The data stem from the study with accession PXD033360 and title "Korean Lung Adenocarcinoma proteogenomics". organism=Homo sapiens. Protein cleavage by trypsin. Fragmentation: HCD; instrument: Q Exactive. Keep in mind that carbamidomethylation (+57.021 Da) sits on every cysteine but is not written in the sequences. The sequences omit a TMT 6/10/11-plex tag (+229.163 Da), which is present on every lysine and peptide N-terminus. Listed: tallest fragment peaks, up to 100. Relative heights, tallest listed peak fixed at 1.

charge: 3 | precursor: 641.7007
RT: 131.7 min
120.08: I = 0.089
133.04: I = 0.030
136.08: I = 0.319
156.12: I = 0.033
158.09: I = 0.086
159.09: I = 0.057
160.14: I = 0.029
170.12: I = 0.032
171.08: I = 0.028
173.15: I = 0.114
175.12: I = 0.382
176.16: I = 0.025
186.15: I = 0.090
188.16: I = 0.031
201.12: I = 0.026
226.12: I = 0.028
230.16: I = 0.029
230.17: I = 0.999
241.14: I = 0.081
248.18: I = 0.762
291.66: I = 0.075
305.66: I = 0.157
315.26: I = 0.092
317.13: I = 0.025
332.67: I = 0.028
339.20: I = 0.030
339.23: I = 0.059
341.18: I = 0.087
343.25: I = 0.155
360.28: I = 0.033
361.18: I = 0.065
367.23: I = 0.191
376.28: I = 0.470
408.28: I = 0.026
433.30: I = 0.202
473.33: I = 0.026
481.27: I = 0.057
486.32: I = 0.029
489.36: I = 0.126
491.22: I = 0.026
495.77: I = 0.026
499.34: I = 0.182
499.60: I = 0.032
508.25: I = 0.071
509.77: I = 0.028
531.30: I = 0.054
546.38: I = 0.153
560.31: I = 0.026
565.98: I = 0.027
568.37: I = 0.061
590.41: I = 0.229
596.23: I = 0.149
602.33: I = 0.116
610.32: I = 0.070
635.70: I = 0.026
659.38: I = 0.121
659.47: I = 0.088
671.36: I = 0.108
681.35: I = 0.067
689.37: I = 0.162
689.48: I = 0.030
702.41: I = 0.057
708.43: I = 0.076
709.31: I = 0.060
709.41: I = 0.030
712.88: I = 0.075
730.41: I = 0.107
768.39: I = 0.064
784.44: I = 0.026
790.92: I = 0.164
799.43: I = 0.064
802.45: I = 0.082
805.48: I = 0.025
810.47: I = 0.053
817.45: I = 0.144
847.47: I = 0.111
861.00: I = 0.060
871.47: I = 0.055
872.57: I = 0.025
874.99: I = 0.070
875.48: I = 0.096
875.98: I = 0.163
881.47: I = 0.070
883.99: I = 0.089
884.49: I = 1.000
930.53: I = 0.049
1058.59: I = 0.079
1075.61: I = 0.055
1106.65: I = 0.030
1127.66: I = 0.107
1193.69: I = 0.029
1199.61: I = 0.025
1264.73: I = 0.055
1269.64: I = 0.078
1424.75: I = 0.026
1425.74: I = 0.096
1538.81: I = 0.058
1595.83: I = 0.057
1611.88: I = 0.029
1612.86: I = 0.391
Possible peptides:
1. LRCASIQKFGER (prob. 90%)
PTMs: only the fixed ones
Formula: C78[13C]8H145N23[15N]2O22S
Share of listed intensity explained: 29%
Bonds covered: 11 of 11
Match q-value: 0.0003
From protein: Albumin (ALB, P02769)
Location: 221-232
Organism: Bos taurus
Observed mass: 1922.080 Da
Residues whose order the peaks leave open: none
Ion assignments: 175.12 = y1 +R, 361.18 = y3 +GE, 508.25 = y4 +F, 1106.65 = y7 +IQK, 1193.69 = y8 +S, 1264.73 = y9 +A, 1424.75 = y10 +C, 712.88 = y10 2+, 790.92 = y11 2+ +R, 343.25 = b1 +L, 659.38 = b3 +RC, 730.41 = b4 +A, 817.45 = b5 +S, 930.53 = b6 +I, 1058.59 = b7 +Q, 708.43 = b8 2+ +K, 810.47 = b10 2+ +FG, 874.99 = b11 2+ +E, 158.09 = y1-NH3, 491.22 = y4-NH3, 799.43 = b5-H2O, 315.26 = a1, 635.70 = prec-H2O 3+, 120.08 = F immonium, 133.04 = C(cam) immonium, 230.17 = whole tag